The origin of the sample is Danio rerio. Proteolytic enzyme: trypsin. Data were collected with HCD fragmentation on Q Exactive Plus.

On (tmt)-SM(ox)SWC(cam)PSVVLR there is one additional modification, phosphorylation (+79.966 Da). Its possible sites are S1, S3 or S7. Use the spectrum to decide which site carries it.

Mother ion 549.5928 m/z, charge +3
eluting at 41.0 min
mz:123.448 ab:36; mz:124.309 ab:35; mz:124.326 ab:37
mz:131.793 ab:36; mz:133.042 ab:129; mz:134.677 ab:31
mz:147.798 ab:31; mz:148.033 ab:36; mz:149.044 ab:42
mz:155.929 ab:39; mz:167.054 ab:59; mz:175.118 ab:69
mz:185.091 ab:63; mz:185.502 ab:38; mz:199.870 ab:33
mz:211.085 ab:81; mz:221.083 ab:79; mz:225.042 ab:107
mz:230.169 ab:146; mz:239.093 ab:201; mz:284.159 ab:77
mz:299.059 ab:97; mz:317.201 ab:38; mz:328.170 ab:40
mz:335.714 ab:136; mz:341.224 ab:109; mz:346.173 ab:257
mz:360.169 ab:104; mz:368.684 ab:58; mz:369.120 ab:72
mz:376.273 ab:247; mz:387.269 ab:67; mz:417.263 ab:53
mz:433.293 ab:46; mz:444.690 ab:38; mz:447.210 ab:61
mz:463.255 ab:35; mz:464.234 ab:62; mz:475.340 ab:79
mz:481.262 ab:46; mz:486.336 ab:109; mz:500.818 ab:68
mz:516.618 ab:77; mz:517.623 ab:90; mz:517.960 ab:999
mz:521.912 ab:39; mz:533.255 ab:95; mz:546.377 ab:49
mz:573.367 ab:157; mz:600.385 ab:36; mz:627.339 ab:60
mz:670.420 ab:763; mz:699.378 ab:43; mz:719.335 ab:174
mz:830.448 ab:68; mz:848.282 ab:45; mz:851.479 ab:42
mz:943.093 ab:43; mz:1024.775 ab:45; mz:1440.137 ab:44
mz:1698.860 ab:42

b1+ at 317.201 and b2+ at 464.234 can be explained by S3 but not by S1. There is a fit between y6++ at 335.714, y5+ at 573.367 and y6+ at 670.420 and S3, and none between y6++ at 335.714, y5+ at 573.367 and y6+ at 670.420 and S7. So it is S3: (tmt)-SM(ox)S(ph)WC(cam)PSVVLR.

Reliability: high, 99%
Peak labels: 175.118 = y1+ | 387.269 = y3+ | 486.336 = y4+ | 573.367 = y5+ | 670.420 = y6+ | 335.714 = y6++ | 830.448 = y7+ | 317.201 = b1+ | 464.234 = b2+ | 533.255 = b3-H3PO4+ | 719.335 = b4-H3PO4+ | 284.159 = int. PSV | 133.042 = imm C(cam) | 230.169 = intact tag